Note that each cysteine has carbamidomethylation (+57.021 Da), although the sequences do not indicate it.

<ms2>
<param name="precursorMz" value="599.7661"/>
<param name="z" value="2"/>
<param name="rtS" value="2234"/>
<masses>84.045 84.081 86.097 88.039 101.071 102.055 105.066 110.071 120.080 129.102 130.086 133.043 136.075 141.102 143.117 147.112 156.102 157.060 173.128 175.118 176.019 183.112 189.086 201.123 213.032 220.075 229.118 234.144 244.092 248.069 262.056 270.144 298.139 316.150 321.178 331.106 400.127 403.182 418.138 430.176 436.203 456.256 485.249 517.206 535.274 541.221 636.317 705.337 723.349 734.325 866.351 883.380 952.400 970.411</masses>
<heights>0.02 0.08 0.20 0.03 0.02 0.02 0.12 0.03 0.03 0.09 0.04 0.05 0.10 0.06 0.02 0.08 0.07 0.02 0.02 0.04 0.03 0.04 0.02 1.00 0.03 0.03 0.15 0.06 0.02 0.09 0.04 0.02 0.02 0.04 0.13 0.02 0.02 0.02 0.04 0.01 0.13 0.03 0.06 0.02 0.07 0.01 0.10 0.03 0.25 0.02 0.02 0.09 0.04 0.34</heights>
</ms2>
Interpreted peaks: 147.11 y1, 234.14 y2, 321.18 y3, 436.20 y4, 535.27 y5, 636.32 y6, 723.35 y7, 883.38 y8, 970.41 y9, 229.12 b2, 316.15 b3, 129.10 y1-H2O, 130.09 y1-NH3, 705.34 y7-H2O, 866.35 y8-NH3, 952.40 y9-H2O, 298.14 b3-H2O, 88.04 a1, 201.12 a2, 189.09 internal-ST, 220.08 internal-SC-CO, 248.07 internal-SC, 403.18 internal-STVD, 84.08 imm K-NH3, 86.10 imm L/I, 133.04 imm C(cam)
Suggested sequence: DISCSTVDSSK
Certainty: high, 99%
Mods: only the fixed ones | Chemical formula: C46H79N13O22S | Monoisotopic mass: 1197.5183 Da | Explained intensity: 76% | Cleavages seen: 9 of 10 | Protein: Integrin alpha second immunoglobulin-like domain-containing protein (MEDL_62711, A0A8S3UYC4) | Residues: 1495-1505 | Order taken from the database: D1-I2

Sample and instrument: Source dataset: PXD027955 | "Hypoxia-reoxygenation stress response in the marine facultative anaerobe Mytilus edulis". Material from Mytilus edulis was analysed. Sample conditions: material: digestive gland mitochondria; extract: phosphoprotein enrichment; treatment: normoxic control. Cleavage enzyme: trypsin. Spectrometer: Q Exactive.